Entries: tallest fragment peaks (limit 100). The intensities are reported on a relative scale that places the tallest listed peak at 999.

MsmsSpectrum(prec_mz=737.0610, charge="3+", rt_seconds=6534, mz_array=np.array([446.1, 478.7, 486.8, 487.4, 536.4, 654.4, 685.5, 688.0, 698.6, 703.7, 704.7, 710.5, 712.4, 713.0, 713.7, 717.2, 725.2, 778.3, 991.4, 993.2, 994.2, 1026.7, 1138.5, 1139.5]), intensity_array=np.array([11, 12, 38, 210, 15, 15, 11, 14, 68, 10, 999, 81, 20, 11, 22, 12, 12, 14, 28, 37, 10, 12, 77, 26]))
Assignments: 1138.5 is y7; 713.7 is b7(2+); 487.4 is b4-H3PO4(2+); 486.8 is b8-H3PO4(3+); 704.7 is parent-H3PO4(3+); 1139.5 is y7 iso1
Match: (+229.16)-K(+229.16)RFT(+79.97)PEEEMFK(+229.16) (confidence 0.90)
Mods: a TMT 6/10/11-plex tag on the N-terminus, a TMT 6/10/11-plex tag on K1, phosphorylation on T4 and a TMT 6/10/11-plex tag on K11
Monoisotopic mass: 2208.1623 Da
Explained intensity: 78%
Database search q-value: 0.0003
Observed mass: 2208.161 Da

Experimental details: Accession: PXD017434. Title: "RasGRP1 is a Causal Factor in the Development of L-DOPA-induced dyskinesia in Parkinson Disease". Taxonomy: Mus musculus. Sample conditions: material: striatum; treatment: L-DOPA; extract: phosphopeptide enrichment (Fe-NTA). Proteins were cut into peptides with trypsin. Which instrument and fragmentation? Orbitrap Fusion and CID. Expect fragment mass errors of up to 0.5 m/z.